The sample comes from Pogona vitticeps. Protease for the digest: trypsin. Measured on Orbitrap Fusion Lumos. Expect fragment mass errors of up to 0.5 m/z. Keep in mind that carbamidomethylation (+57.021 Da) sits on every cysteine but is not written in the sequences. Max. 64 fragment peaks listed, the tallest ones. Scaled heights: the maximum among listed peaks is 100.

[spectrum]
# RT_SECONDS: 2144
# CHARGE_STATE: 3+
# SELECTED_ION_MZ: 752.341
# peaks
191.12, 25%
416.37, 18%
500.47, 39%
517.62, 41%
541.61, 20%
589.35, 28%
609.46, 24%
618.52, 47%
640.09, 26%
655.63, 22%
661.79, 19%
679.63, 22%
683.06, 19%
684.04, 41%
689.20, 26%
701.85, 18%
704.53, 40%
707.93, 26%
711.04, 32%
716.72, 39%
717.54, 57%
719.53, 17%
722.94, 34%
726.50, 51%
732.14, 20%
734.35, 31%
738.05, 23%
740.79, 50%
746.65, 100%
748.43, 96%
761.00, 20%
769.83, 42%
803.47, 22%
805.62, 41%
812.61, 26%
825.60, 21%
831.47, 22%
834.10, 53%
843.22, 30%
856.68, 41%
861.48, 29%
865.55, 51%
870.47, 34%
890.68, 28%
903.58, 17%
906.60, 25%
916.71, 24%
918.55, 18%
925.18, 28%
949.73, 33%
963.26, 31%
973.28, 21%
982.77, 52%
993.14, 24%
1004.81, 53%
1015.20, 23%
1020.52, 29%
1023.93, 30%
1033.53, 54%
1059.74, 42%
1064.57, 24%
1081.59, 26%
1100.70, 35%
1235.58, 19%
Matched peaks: 191.12: y(2); 416.37: b(7)^2+; 517.62: b(9)^2+; 589.35: y(6); 609.46: b(11)-18^2+; 618.52: b(11)^2+; 655.63: b(18)^3+; 661.79: b(12)^2+; 689.20: b(19)^3+; 717.54: y(7); 722.94: b(20)^3+; 726.50: b(13)^2+; 746.65: precursor-18^3+; 769.83: b(14)^2+ or y(15)^2+; 803.47: a(7); 831.47: b(7); 834.10: b(15)^2+; 982.77: b(18)^2+; 1020.52: y(10); 1033.53: b(9); 1059.74: y(20)^2+; 1235.58: b(11)
Call: HSSRSYLSDSDSESKPAETTA, probability 99%
Formula: C91H143N27O40
Monoisotopic mass: 2253.9986 Da
Share of listed intensity explained: 39%
Bond coverage: 11 of 20
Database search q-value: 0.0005
Species: Pogona vitticeps
Neutral mass: 2254.001 Da